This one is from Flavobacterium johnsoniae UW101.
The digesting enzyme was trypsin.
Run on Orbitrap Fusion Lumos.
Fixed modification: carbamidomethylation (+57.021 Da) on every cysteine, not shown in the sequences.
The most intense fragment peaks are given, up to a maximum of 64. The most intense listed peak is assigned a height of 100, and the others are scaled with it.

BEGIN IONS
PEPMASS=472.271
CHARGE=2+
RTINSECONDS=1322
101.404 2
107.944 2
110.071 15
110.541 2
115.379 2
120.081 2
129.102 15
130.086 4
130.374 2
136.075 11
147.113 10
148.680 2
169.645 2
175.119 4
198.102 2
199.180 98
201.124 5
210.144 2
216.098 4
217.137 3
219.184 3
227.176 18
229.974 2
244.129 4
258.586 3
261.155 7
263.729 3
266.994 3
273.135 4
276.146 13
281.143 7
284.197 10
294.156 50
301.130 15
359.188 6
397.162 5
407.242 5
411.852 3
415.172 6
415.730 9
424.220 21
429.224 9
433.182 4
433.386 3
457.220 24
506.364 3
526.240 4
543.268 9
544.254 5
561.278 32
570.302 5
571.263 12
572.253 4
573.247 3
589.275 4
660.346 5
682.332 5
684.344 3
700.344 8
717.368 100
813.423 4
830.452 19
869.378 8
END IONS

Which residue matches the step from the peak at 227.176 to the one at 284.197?
The residue mass of glycine (G) is 57.021, which matches the gap of 57.021.

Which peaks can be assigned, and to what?
y1 at 147.113; y2 at 261.155; y3 at 424.220; y4 at 561.278; y4++ at 281.143; y5 at 660.346; y6 at 717.368; y6++ at 359.188; y7 at 830.452; y7++ at 415.730; b2 at 227.176; b3 at 284.197; y1-H2O at 129.102; y1-NH3 at 130.086; y2-NH3 at 244.129; y4-H2O at 543.268; y4-NH3 at 544.254; y6-NH3 at 700.344; y7-NH3 at 813.423; a2 at 199.180; int HY-CO at 273.135; int GVH at 294.156; int HY at 301.130; int IGVH at 407.242; int HYN at 415.172; int GVHY at 457.220; imm H at 110.071; imm Y at 136.075

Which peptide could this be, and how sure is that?
LIGVHYNK
Assignment confidence: 99%
Also possible: -

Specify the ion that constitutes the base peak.
The peak at m/z 717.368 is the ion y6, which here means the last 6 residues (GVHYNK), charge 1+.